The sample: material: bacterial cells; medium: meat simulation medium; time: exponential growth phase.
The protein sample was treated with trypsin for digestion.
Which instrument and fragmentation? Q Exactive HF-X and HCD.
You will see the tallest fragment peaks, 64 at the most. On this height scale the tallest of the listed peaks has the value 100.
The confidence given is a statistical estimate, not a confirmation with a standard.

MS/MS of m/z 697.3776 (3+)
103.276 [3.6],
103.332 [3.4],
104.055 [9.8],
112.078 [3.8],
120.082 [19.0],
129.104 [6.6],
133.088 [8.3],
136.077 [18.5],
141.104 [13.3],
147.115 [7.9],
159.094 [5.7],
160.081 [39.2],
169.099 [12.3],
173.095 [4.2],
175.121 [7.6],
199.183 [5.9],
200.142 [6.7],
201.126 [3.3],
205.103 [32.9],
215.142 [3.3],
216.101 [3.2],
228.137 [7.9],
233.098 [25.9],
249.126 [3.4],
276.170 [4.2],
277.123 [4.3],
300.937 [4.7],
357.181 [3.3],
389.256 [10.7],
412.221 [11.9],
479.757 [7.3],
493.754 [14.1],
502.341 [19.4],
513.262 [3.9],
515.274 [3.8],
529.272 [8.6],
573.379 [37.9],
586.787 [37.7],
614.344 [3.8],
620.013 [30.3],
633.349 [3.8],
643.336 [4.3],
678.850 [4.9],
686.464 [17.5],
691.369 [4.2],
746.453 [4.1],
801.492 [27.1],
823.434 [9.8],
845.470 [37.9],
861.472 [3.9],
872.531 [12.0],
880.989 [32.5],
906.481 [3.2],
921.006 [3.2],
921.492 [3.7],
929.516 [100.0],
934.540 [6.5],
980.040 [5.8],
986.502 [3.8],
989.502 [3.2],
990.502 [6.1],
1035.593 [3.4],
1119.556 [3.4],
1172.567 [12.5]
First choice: MTPAGMRPVNYADIAILTR
Certainty: confident
Precursor mass error: +14.2 ppm
Bonds covered: 13 of 18
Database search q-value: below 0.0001
From protein: ATP-dependent helicase/nuclease subunit A (addA, A0ABS7V3R5)
Position in protein: 568-586
Species: Leuconostoc gelidum
Assigned peaks: 175.121 (y1); 276.170 (y2); 389.256 (y3); 502.341 (y4); 573.379 (y5); 686.464 (y6); 801.492 (y7); 872.531 (y8); 1035.593 (y9); 845.470 (y15^2+); 880.989 (y16^2+); 929.516 (y17^2+); 620.013 (y17^3+); 980.040 (y18^2+); 233.098 (b2); 921.006 (y17-NH3^2+); 205.103 (a2); 691.369 (parent-H2O^3+); 141.104 (internal PA-CO); 169.099 (internal PA); 215.142 (internal LT); 104.055 (imm(M)); 136.077 (imm(Y))